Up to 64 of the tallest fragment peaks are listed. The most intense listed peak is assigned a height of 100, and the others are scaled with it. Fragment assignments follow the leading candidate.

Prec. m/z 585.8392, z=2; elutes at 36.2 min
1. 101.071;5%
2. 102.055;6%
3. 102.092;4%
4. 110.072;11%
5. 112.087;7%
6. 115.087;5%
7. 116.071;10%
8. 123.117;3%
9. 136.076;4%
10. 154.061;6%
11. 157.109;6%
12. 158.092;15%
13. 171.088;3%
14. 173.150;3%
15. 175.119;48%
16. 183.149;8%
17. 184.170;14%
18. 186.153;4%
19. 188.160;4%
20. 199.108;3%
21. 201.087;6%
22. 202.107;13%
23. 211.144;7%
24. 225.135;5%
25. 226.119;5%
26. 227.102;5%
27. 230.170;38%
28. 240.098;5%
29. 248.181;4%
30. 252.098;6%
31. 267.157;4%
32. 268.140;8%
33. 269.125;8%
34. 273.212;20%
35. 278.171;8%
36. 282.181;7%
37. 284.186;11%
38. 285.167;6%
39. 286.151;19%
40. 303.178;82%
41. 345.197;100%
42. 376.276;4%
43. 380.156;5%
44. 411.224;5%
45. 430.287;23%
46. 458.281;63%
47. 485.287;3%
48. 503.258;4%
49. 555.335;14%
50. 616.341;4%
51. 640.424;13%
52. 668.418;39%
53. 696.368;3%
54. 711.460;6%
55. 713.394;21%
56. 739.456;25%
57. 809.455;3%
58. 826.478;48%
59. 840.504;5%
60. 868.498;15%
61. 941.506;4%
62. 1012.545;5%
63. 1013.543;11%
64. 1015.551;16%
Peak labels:
ion	m/z
y1	175.12
y2	303.18
y4	503.26
y5	616.34
y6	713.39
y7	826.48
b1	345.20
b2	458.28
b3	555.34
b4	668.42
b5	739.46
b6	868.50
y1-H2O	157.11
y1-NH3	158.09
y2-H2O	285.17
y2-NH3	286.15
y6-NH3	696.37
y7-NH3	809.46
a2	430.29
a4	640.42
a5	711.46
a6	840.50
internal-LP-CO	183.15
internal-AE	201.09
internal-LP	211.14
internal-PLA	282.18
internal-PLAE	411.22
imm. Q	101.07
imm. E	102.06
imm. R-NH3	112.09
tag ion	230.17
Interpretation: [TMT6plex]-DLPLAEQR (confident)
Modified residues: a TMT 6/10/11-plex tag on the N-terminus | Molecular formula: C48[13C]4H88N13[15N]O16 | Monoisotopic mass: 1169.6607 Da | Intensity explained: 74% | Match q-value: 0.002 | Protein's organism: Mus musculus | Precursor neutral mass: 1169.664 Da | Specificity: one end was not made by the enzyme | Stretches of unproven order: none

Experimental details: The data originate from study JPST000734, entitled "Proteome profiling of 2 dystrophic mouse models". The analysed material came from Mus musculus. Conditions of this sample: strain: C57BL/6 background; material: tibialis anterior muscle; health: mixed: healthy and Duchenne muscular dystrophy models; time: 16 weeks of age; multiplexed genotypes: wild type, mdx, mdx52 (3 mice each); fraction: IEF fraction 31. Peptides were produced with trypsin as the protease. Run on Q Exactive, fragmented with HCD.